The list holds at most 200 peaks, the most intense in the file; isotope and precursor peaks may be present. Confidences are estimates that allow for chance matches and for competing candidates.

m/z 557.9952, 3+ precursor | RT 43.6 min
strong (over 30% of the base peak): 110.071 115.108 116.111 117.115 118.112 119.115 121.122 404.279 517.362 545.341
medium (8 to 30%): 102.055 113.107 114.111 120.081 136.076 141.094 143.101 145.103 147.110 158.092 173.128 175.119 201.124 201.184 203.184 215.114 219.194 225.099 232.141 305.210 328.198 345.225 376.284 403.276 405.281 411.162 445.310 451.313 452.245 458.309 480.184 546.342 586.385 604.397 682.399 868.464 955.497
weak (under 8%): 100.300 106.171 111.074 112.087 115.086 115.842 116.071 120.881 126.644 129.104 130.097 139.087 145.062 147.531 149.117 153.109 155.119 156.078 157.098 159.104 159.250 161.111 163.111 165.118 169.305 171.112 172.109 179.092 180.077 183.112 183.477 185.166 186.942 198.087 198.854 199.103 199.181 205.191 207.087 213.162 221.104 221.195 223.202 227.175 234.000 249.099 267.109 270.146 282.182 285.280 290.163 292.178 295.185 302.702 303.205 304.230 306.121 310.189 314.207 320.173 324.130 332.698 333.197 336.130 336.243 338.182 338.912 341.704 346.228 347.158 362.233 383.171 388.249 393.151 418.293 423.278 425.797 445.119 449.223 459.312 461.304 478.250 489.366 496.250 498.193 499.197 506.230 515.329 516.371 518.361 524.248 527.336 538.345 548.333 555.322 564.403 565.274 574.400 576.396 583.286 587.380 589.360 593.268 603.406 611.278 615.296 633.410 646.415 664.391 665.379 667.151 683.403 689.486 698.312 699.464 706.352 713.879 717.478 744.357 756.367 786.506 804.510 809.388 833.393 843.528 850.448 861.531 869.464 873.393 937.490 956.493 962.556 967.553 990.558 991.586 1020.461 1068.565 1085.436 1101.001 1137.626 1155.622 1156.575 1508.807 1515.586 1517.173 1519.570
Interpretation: [iTRAQ8plex]-VISLSGEHSIIGR (99%)
Modifications: an iTRAQ 8-plex tag on the N-terminus | Mass error: +0.9 ppm | Explained intensity: 69% | Cleavages seen: 12 of 12 | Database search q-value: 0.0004
Fragment assignments:
  175.119 y1
  232.141 y2
  345.225 y3
  458.309 y4
  545.341 y5
  682.399 y6
  341.704 y6++
  868.464 y8
  955.497 y9
  478.250 y9++
  1068.565 y10
  1155.622 y11
  404.279 b1
  517.362 b2
  604.397 b3
  717.478 b4
  804.510 b5
  861.531 b6
  158.092 y1-NH3
  215.114 y2-NH3
  328.198 y3-NH3
  527.336 y5-H2O
  665.379 y6-NH3
  332.698 y6-H2O++
  850.448 y8-H2O
  937.490 y9-H2O
  586.385 b3-H2O
  699.464 b4-H2O
  786.506 b5-H2O
  843.528 b6-H2O
  555.322 b8-H2O++
  376.284 a1
  489.366 a2
  576.396 a3
  689.486 a4
  145.062 internal SG
  171.112 internal IG
  173.128 internal IS-CO
  183.112 internal IS-H2O
  199.181 internal II-CO
  201.124 internal IS
  207.087 internal HS-H2O
  225.099 internal HS
  227.175 internal II
  249.099 internal EH-H2O
  267.109 internal EH
  306.121 internal GEH-H2O
  314.207 internal ISL
  320.173 internal HSI-H2O
  324.130 internal GEH
  338.182 internal HSI
  411.162 internal SGEH
  102.055 Imm-E
  110.071 Imm-H
  112.087 Imm-R-NH3
  305.210 tag ion
  113.107 tag reporter
  114.111 tag reporter
  115.108 tag reporter
  116.111 tag reporter
  117.115 tag reporter
  118.112 tag reporter
  119.115 tag reporter
  121.122 tag reporter
  111.074 Imm-H isotope
  333.197 y6-H2O++ isotope
  346.228 y3 isotope
  405.281 b1 isotope
  459.312 y4 isotope
  518.361 b2 isotope
  546.342 y5 isotope
  587.380 b3-H2O isotope
  683.403 y6 isotope
  869.464 y8 isotope
  956.493 y9 isotope

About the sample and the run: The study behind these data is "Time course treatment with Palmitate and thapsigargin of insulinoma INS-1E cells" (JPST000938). The analysed material came from Rattus rattus. Sample conditions: material: INS-1E insulinoma cells; strain: INS-1E. The protein sample was treated with trypsin for digestion. Fragment spectra were generated by HCD and measured on LTQ Orbitrap Velos.